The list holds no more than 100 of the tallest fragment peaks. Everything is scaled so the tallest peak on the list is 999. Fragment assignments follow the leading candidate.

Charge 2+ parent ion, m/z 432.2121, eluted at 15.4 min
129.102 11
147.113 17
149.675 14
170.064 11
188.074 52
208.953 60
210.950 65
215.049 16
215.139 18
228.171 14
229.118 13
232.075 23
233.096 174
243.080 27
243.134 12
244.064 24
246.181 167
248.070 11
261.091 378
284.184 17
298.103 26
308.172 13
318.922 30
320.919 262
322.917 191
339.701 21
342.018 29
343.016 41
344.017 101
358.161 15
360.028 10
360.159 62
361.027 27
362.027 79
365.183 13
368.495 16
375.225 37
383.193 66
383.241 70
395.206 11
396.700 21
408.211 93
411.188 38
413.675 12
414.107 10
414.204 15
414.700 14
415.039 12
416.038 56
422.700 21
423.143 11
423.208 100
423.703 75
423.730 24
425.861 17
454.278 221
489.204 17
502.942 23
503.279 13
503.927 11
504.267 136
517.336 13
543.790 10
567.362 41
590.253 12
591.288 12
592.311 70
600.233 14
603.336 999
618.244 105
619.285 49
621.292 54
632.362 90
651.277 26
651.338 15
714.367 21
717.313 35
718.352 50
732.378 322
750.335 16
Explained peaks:
y1 147.113
y2 246.181
y3 375.225
y4 504.267
y5 603.336
y6 732.378
b2 261.091
b3 360.159
b4 489.204
b5 618.244
b6 717.313
y1-H2O 129.102
y2-H2O 228.171
y6-H2O 714.367
b2-H2O 243.080
b5-H2O 600.233
a2 233.096
a5 590.253
p-H2O^2 423.208
p-NH3^2 423.703
internal-EV 229.118
internal-EVE 358.161
Match: MEVEEVK [99%]
Formula: C36H62N8O14S
Calculated mass: 862.4106 Da
Error: -1.1 ppm
Bonds covered: 6 of 6
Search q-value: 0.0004
From protein: Uncharacterized peptidase SAV1708 (SAV1708, Q99TF5)
Position in protein: 59-65
Precursor neutral mass: 862.410 Da
Order not fixed by the main ion series: none

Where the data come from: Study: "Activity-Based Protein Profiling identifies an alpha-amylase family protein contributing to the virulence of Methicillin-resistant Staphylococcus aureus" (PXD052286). Material from Staphylococcus aureus was analysed. Recorded for this sample: strain: USA300 JE2; material: cells; medium: tryptic soy agar with 100 mM MgCl2; time: 24 h growth; extract: streptavidin enrichment of probe-labelled proteins. enzyme=trypsin. Run on LTQ Orbitrap, fragmented with CID.